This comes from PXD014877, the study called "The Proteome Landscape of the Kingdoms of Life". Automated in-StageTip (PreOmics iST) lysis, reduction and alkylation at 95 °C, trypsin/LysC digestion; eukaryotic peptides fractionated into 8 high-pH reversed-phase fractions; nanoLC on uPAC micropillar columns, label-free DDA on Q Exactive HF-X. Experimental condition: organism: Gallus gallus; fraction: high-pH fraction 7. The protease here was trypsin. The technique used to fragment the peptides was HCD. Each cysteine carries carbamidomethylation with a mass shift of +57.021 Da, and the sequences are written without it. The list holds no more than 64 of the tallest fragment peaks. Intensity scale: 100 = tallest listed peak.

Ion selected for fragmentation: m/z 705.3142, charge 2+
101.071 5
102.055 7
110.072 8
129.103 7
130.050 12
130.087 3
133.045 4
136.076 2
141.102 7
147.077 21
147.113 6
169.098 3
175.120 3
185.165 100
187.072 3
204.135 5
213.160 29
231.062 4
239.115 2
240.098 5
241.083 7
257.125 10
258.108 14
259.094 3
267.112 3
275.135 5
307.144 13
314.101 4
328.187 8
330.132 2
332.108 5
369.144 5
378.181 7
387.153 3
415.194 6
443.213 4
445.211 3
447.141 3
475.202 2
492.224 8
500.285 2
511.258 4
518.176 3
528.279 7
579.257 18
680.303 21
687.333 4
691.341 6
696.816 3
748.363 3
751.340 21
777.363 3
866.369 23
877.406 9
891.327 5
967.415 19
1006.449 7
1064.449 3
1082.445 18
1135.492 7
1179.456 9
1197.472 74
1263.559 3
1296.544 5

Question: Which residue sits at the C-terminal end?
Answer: K, lysine.

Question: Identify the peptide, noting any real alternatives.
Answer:
1) LVDDTDATSNACK - very high

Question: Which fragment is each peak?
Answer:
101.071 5 ?
102.055 7 ?
110.072 8 ?
129.103 7 y1-H2O
130.050 12 ?
130.087 3 y1-NH3
133.045 4 ?
136.076 2 ?
141.102 7 ?
147.077 21 ?
147.113 6 y1
169.098 3 ?
175.120 3 ?
185.165 100 a2
187.072 3 int DA
204.135 5 ?
213.160 29 b2
231.062 4 int DD
239.115 2 ?
240.098 5 ?
241.083 7 ?
257.125 10 ?
258.108 14 ?
259.094 3 ?
267.112 3 ?
275.135 5 ?
307.144 13 y2
314.101 4 int DDT-H2O
328.187 8 b3
330.132 2 int VDD
332.108 5 int DDT
369.144 5 ?
378.181 7 y3
387.153 3 ?
415.194 6 ?
443.213 4 b4
445.211 3 ?
447.141 3 ?
475.202 2 y4-NH3
492.224 8 y4
500.285 2 ?
511.258 4 ?
518.176 3 ?
528.279 7 ?
579.257 18 y5
680.303 21 y6
687.333 4 ?
691.341 6 ?
696.816 3 ?
748.363 3 ?
751.340 21 y7
777.363 3 ?
866.369 23 y8
877.406 9 ?
891.327 5 ?
967.415 19 y9
1006.449 7 ?
1064.449 3 ?
1082.445 18 y10
1135.492 7 ?
1179.456 9 y11-H2O
1197.472 74 y11
1263.559 3 ?
1296.544 5 y12

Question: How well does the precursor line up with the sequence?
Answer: Compared with the calculated m/z (705.3143), the error amounts to -0.1 ppm.